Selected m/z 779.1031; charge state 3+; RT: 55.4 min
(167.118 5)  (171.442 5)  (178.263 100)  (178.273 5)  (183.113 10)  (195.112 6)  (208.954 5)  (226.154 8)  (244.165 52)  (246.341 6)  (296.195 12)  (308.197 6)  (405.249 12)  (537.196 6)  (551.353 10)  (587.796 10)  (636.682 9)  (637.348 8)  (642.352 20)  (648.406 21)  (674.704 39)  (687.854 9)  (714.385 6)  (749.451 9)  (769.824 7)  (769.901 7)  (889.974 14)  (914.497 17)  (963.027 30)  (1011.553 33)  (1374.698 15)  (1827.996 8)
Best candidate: VTIPPPSSSVAISNHVTPPPIPK, 90%
Mods: none; Elemental formula: C107H175N27O31; Backbone bonds with an ion: 7 of 22; Protein: Adaptin ear-binding coat-associated protein 1 (NECAP1, A0A096N505); Residues: 195-217; Residues whose order the peaks leave open: V1-I3, P6-V16, P19-I21, P22-K23
Peak labels: 244.165 [y(2)] | 551.353 [y(5)] | 648.406 [y(6)] | 749.451 [y(7)] | 1827.996 [y(18)] | 914.497 [y(18) 2+] | 963.027 [y(19) 2+] | 1011.553 [y(20) 2+] | 674.704 [y(20) 3+] | 226.154 [y(2)-H2O] | 183.113 [b(2)-H2O] | 296.195 [b(3)-H2O] | 308.197 [internal IPP] | 405.249 [internal IPPP]

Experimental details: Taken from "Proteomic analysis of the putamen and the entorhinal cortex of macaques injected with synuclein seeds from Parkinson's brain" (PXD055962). Recorded for this sample: organism: Papio (baboon). Protease for the digest: trypsin. The fragmentation method was HCD, and the measurements were made on Orbitrap Fusion Lumos.